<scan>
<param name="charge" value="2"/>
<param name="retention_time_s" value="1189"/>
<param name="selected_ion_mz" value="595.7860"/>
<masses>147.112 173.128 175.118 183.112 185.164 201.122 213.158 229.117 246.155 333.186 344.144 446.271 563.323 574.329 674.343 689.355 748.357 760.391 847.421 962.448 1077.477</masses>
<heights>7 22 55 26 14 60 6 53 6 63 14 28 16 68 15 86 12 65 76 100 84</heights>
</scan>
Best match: LDDSADQISAR (almost certain, 99%)
Molecular formula: C47H79N15O21 | Calculated mass: 1189.5575 Da | Mass error: -0.0 ppm | Matched intensity: 87% | Bonds covered: 10 of 10 | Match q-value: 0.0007
Fragment matches:
ion	m/z
y(1)	175.118
a(2)	201.122
b(2)	229.117
y(2)	246.155
y(3)	333.186
b(3)	344.144
y(4)	446.271
y(5)	574.329
y(6)	689.355
y(7)	760.391
y(8)	847.421
y(9)	962.448
y(10)	1077.477

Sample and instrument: Digestion: trypsin. The experiment used Q Exactive as its mass spectrometer.